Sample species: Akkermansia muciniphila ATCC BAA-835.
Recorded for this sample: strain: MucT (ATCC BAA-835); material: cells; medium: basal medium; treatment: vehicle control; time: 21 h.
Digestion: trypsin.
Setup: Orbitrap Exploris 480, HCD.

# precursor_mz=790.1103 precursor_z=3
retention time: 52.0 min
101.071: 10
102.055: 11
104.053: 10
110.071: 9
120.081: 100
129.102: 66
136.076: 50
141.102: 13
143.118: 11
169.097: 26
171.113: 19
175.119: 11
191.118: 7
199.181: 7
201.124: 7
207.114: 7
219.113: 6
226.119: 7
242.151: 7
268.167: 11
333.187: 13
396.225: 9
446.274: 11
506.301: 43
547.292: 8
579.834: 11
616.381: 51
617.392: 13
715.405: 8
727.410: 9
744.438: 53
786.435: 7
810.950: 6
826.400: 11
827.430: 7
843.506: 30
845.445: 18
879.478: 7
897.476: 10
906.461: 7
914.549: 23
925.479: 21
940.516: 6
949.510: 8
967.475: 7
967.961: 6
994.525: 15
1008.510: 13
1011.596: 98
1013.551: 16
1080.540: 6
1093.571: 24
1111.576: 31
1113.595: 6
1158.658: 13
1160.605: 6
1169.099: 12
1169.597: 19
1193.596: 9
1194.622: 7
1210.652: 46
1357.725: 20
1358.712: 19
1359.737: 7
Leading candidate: AFLELDHVSVVFPAVQGLLSAR - near certain
PTMs: none | Chemical formula: C110H174N28O30 | Calculated monoisotopic mass: 2367.2951 Da | Precursor mass error: +5.9 ppm | Share of listed intensity explained: 66% | Bond coverage: 13 of 21 | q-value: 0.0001 | Protein match: ABC transporter related (Amuc_0672, B2UPX4) | Taxon: Akkermansia muciniphila | Precursor neutral mass: 2367.309 Da | Order not fixed by the main ion series: A1-F2, L3-H7, S9-V10, G17-L18, S20-A21
Fragment annotation: immonium F 120.081; y10 1011.596; y7 744.438; y6 616.381; b11 1210.652; y10(2+) 506.301; b10 1111.576; y8 843.506; int(PA) 169.097; b10-H2O 1093.571; y9 914.549; b8 925.479; b12 1357.725; int(AV) 171.113; int(PA-CO) 141.102; y3 333.187; y11 1158.658; y4 446.274; b7 826.400; immonium E 102.055; int(PAV) 268.167; y1 175.119; y11(2+) 579.834; int(AV-CO) 143.118; immonium Q 101.071; immonium H 110.071; int(PAVQ) 396.225; y7-NH3 727.410; b10-H2O(2+) 547.292; a2 191.118; int(LS) 201.124; b2 219.113